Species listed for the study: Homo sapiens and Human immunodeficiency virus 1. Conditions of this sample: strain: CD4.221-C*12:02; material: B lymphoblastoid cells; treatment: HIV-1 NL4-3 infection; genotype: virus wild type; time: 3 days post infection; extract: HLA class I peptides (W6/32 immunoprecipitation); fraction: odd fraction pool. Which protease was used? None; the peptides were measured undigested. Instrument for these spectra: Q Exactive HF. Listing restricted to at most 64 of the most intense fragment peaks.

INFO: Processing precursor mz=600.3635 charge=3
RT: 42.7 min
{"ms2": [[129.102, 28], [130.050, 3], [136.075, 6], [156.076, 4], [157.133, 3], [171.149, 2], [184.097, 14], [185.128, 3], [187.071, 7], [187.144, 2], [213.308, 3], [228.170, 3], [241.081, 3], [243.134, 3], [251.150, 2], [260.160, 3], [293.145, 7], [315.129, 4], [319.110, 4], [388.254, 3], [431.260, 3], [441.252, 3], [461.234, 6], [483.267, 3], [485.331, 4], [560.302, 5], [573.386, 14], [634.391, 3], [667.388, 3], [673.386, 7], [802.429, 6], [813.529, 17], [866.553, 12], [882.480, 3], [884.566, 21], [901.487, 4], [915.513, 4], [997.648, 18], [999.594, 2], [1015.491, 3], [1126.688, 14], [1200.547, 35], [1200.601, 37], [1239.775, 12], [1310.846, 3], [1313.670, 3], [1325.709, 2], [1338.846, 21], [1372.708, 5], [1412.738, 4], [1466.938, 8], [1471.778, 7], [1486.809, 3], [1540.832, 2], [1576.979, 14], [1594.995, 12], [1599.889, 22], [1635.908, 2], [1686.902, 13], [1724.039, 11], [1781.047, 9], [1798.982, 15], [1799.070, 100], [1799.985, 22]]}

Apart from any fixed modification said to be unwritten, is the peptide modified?
The answer is no.

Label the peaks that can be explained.
y4 at 461.234, y5 at 560.302, y6 at 673.386, y7 at 802.429, y8 at 915.513, b7 at 813.529, b8 at 884.566, b9 at 997.648, b10 at 1126.688, b11 at 1239.775, b12 at 1338.846, b13 at 1466.938, b14 at 1594.995, b15 at 1724.039, y2-18 at 187.071, y3-18 at 315.129, b8-18 at 866.553, b14-18 at 1576.979, a12 at 1310.846, precursor at 1799.070

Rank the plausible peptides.
KIRVTSKALELVKQEG - near certain

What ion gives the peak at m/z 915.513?
Identity of m/z 915.513: y8 - the last 8 residues (LELVKQEG), charge 1+.

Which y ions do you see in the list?
y4, y5, y6, y7 and y8.